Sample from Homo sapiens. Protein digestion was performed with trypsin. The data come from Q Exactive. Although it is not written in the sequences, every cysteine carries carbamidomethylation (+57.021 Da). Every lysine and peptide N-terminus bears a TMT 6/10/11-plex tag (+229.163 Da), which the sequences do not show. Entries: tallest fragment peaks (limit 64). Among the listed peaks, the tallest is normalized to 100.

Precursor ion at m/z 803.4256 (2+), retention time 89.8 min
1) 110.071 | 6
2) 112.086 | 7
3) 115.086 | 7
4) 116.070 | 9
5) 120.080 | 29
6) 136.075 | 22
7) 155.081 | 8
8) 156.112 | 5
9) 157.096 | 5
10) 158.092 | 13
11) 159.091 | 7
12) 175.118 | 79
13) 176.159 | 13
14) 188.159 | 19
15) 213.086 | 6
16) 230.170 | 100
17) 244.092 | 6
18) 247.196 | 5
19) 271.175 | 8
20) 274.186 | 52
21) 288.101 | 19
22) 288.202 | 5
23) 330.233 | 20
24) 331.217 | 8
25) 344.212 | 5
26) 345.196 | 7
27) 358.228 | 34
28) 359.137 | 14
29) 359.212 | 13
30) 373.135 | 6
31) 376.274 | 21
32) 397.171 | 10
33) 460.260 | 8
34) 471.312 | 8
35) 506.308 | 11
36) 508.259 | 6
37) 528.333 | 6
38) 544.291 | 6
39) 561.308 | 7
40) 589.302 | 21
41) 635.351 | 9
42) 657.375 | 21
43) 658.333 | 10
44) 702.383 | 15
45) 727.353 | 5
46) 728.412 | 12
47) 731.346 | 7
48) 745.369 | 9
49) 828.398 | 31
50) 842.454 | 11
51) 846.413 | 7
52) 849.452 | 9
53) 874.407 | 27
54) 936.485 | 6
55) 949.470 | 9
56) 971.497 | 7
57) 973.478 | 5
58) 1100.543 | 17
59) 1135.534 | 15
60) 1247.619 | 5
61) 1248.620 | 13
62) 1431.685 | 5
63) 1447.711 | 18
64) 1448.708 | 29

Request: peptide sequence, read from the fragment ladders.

Charge 2+ and m/z 803.4256 put the neutral mass of the precursor at 1604.837 Da.

y ladder as read from the C-terminus, with water plus a proton (19.018) as the base:
y1 175.118: +156.100 = R
y2 288.202: +113.084 = L/I
y4 506.308: +218.106 = a gap that fits A + F (order open)
y5 635.351: +129.043 = E
y? 949.470: +314.119 = a gap that fits Q + W (order open)
y? 1135.534: +186.064 = a gap that fits W, or A + D, or E + G (order open)
y? 1248.620: +113.086 = L/I
From the last y ion to the whole peptide (MH+): 357.22 = Q with the terminal +229.16

b ions, from the N-terminus, starting at a proton (1.007):
b1 358.228: +357.221 = Q with the terminal +229.16
b2 471.312: +113.084 = L/I
b3 528.333: +57.021 = G
b4 657.375: +129.042 = E
b5 728.412: +71.037 = A
b6 842.454: +114.042 = N
b7 971.497: +129.043 = E
b8 1100.543: +129.046 = E
b9 1247.619: +147.076 = F
From the last b ion to the whole peptide (MH+ - H2O): 340.21 = residues not identified by this step

The complement of y 288.202 lies 71.03 from b 1247.619: A

With a calculated mass of 1604.836 Da, QLGEANEEFALR is the matched peptide. The steps do not tell L from I, so the letters chosen there are not shown by the ladders.

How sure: 0.99
Annotation:
175.118,y1
288.202,y2
506.308,y4
635.351,y5
949.470,y8
1135.534,y10
1248.620,y11
358.228,b1
471.312,b2
528.333,b3
657.375,b4
728.412,b5
842.454,b6
971.497,b7
1100.543,b8
1247.619,b9
158.092,y1-NH3
271.175,y2-NH3
330.233,a1
373.135,NEE internal
112.086,Imm-R-NH3
120.080,Imm-F
230.170,tag ion